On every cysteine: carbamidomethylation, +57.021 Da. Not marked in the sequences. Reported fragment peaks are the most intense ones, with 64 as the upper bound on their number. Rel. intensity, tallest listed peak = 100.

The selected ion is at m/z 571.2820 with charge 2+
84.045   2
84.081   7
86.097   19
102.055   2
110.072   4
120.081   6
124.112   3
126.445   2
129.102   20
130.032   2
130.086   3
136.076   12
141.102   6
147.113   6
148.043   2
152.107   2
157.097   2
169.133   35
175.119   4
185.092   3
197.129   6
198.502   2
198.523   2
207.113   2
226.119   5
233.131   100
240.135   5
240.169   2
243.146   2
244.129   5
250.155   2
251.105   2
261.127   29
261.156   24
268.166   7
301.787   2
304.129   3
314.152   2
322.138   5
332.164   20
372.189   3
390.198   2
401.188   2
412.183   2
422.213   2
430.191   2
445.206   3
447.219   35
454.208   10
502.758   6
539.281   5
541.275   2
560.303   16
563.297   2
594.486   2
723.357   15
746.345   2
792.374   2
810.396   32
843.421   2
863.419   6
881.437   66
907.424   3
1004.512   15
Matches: {"M(ox)IASYIGENK": 0.99}
Modified residues: oxidation on M1
Matched intensity: 73%
Bond coverage: 7 of 9
From protein: Succinyl-CoA:3-ketoacid-coenzyme A transferase (SMACR_05910, A0A8S8ZW97)
Position in protein: 108-117
Organism: Sordaria macrospora
Peak assignments: 233.131 -> a2, 881.437 -> y8, 447.219 -> y4, 810.396 -> y7, 261.127 -> b2, 261.156 -> y2, 332.164 -> b3, 129.102 -> y1-H2O, 86.097 -> immonium L/I, 560.303 -> y5, 136.076 -> immonium Y, 268.166 -> b3-CH4SO, 84.081 -> immonium K-NH3, 147.113 -> y1, 197.129 -> b2-CH4SO, 863.419 -> y8-H2O, 539.281 -> parent-CH4SO++, 244.129 -> y2-NH3, 322.138 -> internal ASY, 304.129 -> internal ASY-H2O, 372.189 -> y3-H2O, 130.086 -> y1-NH3, 401.188 -> b4-H2O, 430.191 -> y4-NH3, 84.045 -> immonium E-H2O, 390.198 -> y3, 251.105 -> internal SY, 314.152 -> b3-H2O, 243.146 -> y2-H2O, 102.055 -> immonium E

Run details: The biological material was derived from Sordaria macrospora. Sample details: strain: R19027 (wild type); genotype: wild type; genome: PRJNA391581; material: mycelium; time: 7 days; medium: BMM liquid medium; method: trypsin digestion, pH 8. The proteins underwent trypsin digestion.